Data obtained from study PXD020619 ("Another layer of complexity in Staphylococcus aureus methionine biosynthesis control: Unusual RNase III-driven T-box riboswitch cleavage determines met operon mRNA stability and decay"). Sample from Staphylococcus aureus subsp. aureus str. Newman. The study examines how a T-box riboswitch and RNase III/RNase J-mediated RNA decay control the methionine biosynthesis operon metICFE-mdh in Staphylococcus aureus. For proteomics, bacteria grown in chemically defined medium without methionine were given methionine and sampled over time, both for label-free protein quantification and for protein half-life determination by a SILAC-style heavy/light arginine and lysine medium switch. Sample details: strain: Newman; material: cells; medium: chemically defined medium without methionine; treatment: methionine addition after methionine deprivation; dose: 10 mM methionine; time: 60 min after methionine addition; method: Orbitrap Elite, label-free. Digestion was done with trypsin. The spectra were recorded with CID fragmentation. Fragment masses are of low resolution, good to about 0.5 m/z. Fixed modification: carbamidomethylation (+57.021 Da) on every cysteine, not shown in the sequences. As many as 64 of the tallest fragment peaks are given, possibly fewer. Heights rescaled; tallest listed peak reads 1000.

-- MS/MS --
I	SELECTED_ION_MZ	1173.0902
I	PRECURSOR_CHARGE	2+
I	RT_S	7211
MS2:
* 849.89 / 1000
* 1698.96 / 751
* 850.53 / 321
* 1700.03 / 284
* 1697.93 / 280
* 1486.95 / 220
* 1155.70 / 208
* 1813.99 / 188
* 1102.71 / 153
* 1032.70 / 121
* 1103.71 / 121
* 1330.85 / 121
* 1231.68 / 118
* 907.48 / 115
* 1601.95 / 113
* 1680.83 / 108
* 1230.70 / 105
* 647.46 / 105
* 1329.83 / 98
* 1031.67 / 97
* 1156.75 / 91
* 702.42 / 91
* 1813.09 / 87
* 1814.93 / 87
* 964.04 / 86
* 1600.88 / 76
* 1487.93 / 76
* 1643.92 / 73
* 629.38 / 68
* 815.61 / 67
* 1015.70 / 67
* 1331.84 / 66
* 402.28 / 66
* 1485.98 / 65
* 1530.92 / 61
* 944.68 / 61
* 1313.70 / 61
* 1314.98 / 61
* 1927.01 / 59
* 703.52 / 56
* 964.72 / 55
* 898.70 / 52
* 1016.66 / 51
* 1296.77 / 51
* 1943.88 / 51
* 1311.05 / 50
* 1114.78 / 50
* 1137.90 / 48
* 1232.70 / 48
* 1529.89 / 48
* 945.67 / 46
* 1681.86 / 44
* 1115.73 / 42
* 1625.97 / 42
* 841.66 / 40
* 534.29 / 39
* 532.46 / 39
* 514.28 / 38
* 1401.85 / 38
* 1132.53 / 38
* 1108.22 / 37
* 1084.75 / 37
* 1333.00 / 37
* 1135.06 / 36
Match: GTFIIDPDGVVQ[Deamidated]ASEINADGIGR [90%]
Precursor error: +4.8 ppm
Intensity explained: 68%
Backbone bonds with an ion: 13 of 22
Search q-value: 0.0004
Precursor neutral mass: 2344.166 Da
Order not shown by the fragments: G1-I4, G9-V10, N17-D19, G20-R23
Peak identities: y4 = 402.28 | b5 = 532.46 | b6-H2O = 629.38 | b6 = 647.46 | y7 = 702.42 | y8 = 815.61 | y17++ = 849.89 | y18++ = 907.48 | y9 = 944.68 | y9 isotope = 945.67 | y19++ = 964.04 | b10 = 1015.70 | b10 isotope = 1016.66 | y10 = 1031.67 | y11-H2O = 1084.75 | y11 = 1102.71 | y11 isotope = 1103.71 | b11 = 1114.78 | b11 isotope = 1115.73 | y12 = 1231.68 | y12 isotope = 1232.70 | b13-H2O = 1296.77 | y13-NH3 = 1313.70 | b13 = 1314.98 | y13 = 1330.85 | y13 isotope = 1331.84 | b14 = 1401.85 | y15 = 1486.95 | y15 isotope = 1487.93 | b15 = 1530.92 | y16 = 1601.95 | b16-H2O = 1625.97 | b16 = 1643.92 | y17 = 1698.96 | y17 isotope = 1700.03 | y18 = 1813.99 | y18 isotope = 1814.93